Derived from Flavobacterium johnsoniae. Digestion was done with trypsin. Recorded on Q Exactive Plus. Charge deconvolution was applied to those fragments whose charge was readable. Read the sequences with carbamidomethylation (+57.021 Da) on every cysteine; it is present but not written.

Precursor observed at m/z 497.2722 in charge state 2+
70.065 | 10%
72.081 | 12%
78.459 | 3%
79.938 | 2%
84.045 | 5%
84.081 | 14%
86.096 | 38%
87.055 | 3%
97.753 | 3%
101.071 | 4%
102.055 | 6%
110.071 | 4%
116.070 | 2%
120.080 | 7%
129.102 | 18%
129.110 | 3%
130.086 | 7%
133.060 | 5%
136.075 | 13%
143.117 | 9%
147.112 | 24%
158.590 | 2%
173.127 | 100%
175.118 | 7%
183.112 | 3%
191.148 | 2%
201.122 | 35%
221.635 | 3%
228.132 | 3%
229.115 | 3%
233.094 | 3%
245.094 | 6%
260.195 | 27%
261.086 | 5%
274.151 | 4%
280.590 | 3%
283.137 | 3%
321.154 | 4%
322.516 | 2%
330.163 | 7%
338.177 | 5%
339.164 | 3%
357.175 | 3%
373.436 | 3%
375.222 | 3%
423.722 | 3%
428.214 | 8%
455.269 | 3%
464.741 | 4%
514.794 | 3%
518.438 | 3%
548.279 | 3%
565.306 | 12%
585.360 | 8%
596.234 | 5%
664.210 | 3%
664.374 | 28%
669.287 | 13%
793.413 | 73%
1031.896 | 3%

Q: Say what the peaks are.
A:
y1 +R 175.118
y2 +Y 338.177
y4 +QV 565.306
y5 +V 664.374
y6 +E 793.413
b2 +SI 201.122
b3 +E 330.163
y2-NH3 321.154
y4-NH3 548.279
b2-H2O 183.112
a2 173.127
internal-VQ 228.132
internal-EV 229.115
internal-EVQ-H2O 339.164
internal-EVQ 357.175
imm. V 72.081
imm. E-H2O 84.045
imm. L/I 86.096
imm. Q 101.071
imm. E 102.055
imm. Y 136.075

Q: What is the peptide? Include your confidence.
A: SIEVQVYR
How sure: 99%

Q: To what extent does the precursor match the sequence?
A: The computed m/z is 497.2718; the error is therefore +0.8 ppm.

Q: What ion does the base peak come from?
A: m/z 173.127 is assigned as a2, that is, the first 2 residues (SI), charge 1+, minus CO.

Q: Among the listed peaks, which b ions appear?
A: b2 and b3.